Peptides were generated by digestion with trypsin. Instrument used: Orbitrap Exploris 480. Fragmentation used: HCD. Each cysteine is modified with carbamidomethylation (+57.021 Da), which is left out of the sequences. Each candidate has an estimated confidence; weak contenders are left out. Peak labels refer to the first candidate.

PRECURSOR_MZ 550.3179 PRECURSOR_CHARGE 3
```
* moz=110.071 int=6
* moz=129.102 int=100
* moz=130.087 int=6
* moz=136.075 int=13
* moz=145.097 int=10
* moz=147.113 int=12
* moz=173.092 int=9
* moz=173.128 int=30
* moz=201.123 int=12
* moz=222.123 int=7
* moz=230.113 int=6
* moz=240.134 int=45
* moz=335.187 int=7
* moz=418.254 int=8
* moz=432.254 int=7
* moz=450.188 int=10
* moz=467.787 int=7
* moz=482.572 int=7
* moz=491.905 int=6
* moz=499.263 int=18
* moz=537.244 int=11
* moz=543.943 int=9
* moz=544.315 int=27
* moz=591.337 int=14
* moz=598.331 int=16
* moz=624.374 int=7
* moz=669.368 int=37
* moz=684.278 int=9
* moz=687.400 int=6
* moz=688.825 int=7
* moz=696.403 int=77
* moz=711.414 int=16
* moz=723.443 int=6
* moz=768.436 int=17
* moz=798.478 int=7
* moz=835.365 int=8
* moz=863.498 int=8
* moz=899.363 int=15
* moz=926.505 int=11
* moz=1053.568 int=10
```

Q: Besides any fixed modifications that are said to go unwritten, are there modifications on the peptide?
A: No, none.

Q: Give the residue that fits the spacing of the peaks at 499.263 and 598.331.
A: A gap of 99.068 fits valine (V), residue mass 99.068.

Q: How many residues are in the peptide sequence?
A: The peptide has 16 residues.

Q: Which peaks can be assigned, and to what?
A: 147.113 y1 +K; 499.263 y5; 598.331 y6 +V; 669.368 y7 +A; 335.187 y7++; 768.436 y8 +V; 1053.568 y11 +GEV; 591.337 y12++ +K; 696.403 y14++ +PL; 129.102 y1-H2O; 130.087 y1-NH3; 687.400 y14-H2O++; 240.134 b2-H2O; 863.498 b8-H2O; 432.254 b8-H2O++; 544.315 parent-H2O+++; 624.374 internal PLKGEV; 110.071 Imm-H

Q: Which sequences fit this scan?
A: EKPLKGEVVAVGHGTK (99%)

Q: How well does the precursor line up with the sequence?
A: Error +0.6 ppm vs. calculated m/z 550.3175.

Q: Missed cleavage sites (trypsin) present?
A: Yes, 1; the enzyme did not cut after K5.